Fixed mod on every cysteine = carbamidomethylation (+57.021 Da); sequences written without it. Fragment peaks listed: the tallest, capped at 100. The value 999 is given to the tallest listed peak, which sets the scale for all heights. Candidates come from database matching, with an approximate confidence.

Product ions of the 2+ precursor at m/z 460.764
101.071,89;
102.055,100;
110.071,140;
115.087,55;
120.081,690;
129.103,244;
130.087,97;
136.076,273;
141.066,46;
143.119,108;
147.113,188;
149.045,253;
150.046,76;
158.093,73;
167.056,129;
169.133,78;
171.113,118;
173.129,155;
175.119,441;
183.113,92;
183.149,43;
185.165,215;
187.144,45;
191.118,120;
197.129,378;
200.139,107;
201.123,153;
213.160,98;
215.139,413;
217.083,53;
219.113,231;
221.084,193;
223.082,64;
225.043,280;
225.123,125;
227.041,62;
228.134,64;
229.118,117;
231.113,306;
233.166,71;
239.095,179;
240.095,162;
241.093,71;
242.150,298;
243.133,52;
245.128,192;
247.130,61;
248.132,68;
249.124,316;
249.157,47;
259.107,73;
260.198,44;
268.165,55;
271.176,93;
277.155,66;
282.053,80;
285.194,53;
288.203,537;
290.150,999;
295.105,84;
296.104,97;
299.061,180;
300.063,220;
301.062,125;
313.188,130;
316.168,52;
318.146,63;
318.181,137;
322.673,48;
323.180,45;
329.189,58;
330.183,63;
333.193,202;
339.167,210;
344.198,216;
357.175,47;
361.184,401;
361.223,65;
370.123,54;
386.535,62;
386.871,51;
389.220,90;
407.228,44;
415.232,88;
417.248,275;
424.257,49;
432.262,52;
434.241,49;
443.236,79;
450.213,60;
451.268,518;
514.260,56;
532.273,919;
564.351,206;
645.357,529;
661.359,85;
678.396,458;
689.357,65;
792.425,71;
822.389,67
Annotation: 102.055 a1 | 136.076 imm(Y) | 158.093 y1-NH3 | 175.119 y1 | 215.139 a2 | 225.123 b2-H2O | 243.133 b2 | 271.176 y2-NH3 | 288.203 y2 | 339.167 b3-H2O | 357.175 b3 | 434.241 y3-NH3 | 451.268 y3 | 564.351 y4 | 678.396 y5
Peptide candidates: {"ELNIYLR": "99%"}
Mods: none | Chemical formula: C42H69N11O12 | Intensity explained: 22% | Bonds covered: 5 of 6 | Species: Vibrio cholerae

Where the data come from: The biological material was derived from Vibrio cholerae O1 biovar El Tor str. N16961. Experimental condition: strain: N16961; material: membrane fraction; fraction: gel band 10. Proteins were subjected to digestion with trypsin. The mass spectrometer was Orbitrap Fusion Lumos.